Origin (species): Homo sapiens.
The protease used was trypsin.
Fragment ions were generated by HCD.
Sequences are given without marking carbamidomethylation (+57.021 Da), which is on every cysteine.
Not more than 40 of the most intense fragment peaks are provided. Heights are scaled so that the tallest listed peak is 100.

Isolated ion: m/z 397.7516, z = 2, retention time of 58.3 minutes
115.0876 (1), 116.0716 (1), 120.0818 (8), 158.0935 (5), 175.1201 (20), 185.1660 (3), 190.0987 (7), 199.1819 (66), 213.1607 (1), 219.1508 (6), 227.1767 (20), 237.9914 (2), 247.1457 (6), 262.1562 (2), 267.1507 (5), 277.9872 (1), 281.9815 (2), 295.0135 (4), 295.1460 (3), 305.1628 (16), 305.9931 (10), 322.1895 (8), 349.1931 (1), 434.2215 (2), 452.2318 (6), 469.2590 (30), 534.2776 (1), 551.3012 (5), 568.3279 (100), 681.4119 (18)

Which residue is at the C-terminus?
R, that is, arginine.

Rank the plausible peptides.
#1 LLVFFR, confident

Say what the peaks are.
- y4, 568.3279
- a2, 199.1819
- y3, 469.2590
- y1, 175.1201
- b2, 227.1767
- y5, 681.4119
- y2-NH3, 305.1628
- y2, 322.1895
- immonium F, 120.0818
- internal VF, 247.1457
- y3-NH3, 452.2318
- internal VF-CO, 219.1508
- y4-NH3, 551.3012
- y1-NH3, 158.0935
- internal FF-CO, 267.1507
- internal LV-CO, 185.1660
- internal FF, 295.1460
- internal LV, 213.1607

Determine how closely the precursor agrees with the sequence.
A theoretical m/z of 397.7498 puts the error at +4.5 ppm.

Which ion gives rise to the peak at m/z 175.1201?
Identity of m/z 175.1201: y1 - the last residue (R), charge 1+.

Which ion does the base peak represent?
The m/z 568.3279 peak is y4, meaning the last 4 residues (VFFR), charge 1+.

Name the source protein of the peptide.
NBAS subunit of NRZ tethering complex (NBAS, A2RRP1), residues 2126 to 2131.